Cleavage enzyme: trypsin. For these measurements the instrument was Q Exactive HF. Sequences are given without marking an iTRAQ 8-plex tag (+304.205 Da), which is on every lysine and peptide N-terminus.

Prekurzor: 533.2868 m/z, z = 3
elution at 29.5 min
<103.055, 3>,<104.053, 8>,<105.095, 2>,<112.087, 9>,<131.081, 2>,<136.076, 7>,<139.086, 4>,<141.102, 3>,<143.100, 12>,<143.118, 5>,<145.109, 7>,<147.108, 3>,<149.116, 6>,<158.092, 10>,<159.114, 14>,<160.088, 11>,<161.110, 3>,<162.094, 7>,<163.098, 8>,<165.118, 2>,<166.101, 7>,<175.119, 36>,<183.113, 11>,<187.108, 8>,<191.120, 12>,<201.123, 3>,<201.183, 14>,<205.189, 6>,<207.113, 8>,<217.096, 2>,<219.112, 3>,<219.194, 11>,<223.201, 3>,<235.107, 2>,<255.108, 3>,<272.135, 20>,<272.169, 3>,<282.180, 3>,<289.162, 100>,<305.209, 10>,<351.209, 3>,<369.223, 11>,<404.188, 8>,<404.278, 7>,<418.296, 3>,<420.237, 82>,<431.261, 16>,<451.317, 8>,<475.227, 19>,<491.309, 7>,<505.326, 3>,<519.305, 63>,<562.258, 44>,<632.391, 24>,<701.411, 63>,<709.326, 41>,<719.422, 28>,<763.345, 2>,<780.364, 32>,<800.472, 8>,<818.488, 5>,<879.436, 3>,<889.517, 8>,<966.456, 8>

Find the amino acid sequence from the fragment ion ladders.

From precursor m/z 533.2868 and charge 3+, the neutral mass comes to 1596.839 Da.

Start at 19.018 (water plus a proton) and follow the y series from the C-terminus:
y1 175.119: +156.101 = R
y2 289.162: +114.043 = N
y3 404.188: +115.026 = D
y4 475.227: +71.039 = A
y5 562.258: +87.031 = S
y6 709.326: +147.068 = F
y7 780.364: +71.038 = A
y8 879.436: +99.072 = V
y9 966.456: +87.020 = S
MH+ - last y ion: 631.39 = a gap, not read here

The b-ion series, read from the N-terminus, with a start of 1.007 (one proton):
b1 420.237: +419.230 = D with the terminal +304.21
b2 519.305: +99.068 = V
b3 632.391: +113.086 = L/I
b4 719.422: +87.031 = S
b5 818.488: +99.066 = V
b6 889.517: +71.029 = A

The matching peptide is DVLSVAFSADNR; 1596.841 Da is its calculated mass. Caveat: nothing in these steps tells L from I.

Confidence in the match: 99%
Peak annotations: 112.087: imm. R-17; 158.092: y(1)-17; 159.114: int SV-28; 175.119: y(1); 183.113: int LS-18; 187.108: int SV; 191.120: int AF-28; 201.123: int LS; 207.113: int FS-28; 217.096: int FS-18; 219.112: int AF; 235.107: int FS; 272.135: y(2)-17; 289.162: y(2); 404.188: y(3); 420.237: b(1); 475.227: y(4); 491.309: a(2); 519.305: b(2); 562.258: y(5); 632.391: b(3); 701.411: b(4)-18; 709.326: y(6); 719.422: b(4); 763.345: y(7)-17; 780.364: y(7); 800.472: b(5)-18; 818.488: b(5); 879.436: y(8); 889.517: b(6); 966.456: y(9)